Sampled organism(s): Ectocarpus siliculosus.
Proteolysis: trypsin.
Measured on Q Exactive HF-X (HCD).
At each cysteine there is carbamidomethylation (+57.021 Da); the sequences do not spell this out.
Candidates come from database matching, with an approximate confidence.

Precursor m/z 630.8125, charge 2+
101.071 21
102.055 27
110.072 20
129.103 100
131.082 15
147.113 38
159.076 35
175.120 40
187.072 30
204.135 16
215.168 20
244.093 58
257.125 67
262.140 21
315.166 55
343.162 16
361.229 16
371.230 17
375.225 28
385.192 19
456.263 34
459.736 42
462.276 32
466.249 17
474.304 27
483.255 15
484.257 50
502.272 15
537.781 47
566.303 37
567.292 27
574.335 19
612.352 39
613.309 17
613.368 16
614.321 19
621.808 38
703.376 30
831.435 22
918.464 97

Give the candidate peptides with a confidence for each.
GEGVSQEEAARK (99%)

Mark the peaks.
{"y1": 147.113, "y5": 574.335, "y6": 703.376, "y7": 831.435, "y8": 918.464, "y8++": 459.736, "y10++": 537.781, "b2": 187.072, "b3": 244.093, "b4": 343.162, "y1-H2O": 129.103, "a2": 159.076, "a4": 315.166, "precursor-H2O++": 621.808, "Imm-Q": 101.071, "Imm-E": 102.055}

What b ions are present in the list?
b2, b3 and b4.

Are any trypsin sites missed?
No cut occurred after R11, so the count is 1.